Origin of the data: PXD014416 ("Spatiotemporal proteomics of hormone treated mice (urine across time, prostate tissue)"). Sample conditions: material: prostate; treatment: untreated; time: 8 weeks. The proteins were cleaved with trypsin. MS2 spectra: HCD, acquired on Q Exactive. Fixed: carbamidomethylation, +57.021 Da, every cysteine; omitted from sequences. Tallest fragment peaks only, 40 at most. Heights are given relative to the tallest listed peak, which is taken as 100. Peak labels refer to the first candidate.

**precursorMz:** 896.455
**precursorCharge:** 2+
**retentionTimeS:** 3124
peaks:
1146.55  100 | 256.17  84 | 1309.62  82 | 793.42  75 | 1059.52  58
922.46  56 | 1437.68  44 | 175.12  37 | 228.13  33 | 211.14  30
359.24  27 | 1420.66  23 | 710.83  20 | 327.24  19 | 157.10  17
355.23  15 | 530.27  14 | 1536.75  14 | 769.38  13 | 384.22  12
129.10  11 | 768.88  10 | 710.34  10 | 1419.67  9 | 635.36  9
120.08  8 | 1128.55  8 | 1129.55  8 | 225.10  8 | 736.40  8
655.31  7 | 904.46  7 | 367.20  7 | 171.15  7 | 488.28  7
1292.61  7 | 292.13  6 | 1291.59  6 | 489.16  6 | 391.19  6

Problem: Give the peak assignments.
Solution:
| m/z | ion |
|---|---|
| 175.12 | y1 |
| 359.24 | y3 |
| 488.28 | y4 |
| 635.36 | y5 |
| 736.40 | y6 |
| 793.42 | y7 |
| 922.46 | y8 |
| 1059.52 | y9 |
| 530.27 | y9^2 |
| 1146.55 | y10 |
| 1309.62 | y11 |
| 655.31 | y11^2 |
| 1437.68 | y12 |
| 1536.75 | y13 |
| 768.88 | y13^2 |
| 157.10 | b2 |
| 256.17 | b3 |
| 355.23 | b4 |
| 904.46 | y8-18 |
| 1128.55 | y10-18 |
| 1419.67 | y12-18 |
| 1420.66 | y12-17 |
| 710.34 | y12-18^2 |
| 710.83 | y12-17^2 |
| 129.10 | a2 |
| 327.24 | a4 |
| 225.10 | int(SH) |
| 228.13 | int(VQ) |
| 292.13 | int(QY) |
| 384.22 | int(GVVQ) |
| 120.08 | imm. F |
| 769.38 | y13^2 isotope |

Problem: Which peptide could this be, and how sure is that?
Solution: VGVVQYSHEGTFEAIR
How sure: 99%
Also possible: none close

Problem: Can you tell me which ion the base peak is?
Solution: The annotation at m/z 1146.55 is y10, which stands for the last 10 residues (SHEGTFEAIR), charge 1+.

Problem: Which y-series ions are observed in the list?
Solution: y1, y3, y4, y5, y6, y7, y8, y9, y10, y11, y12 and y13.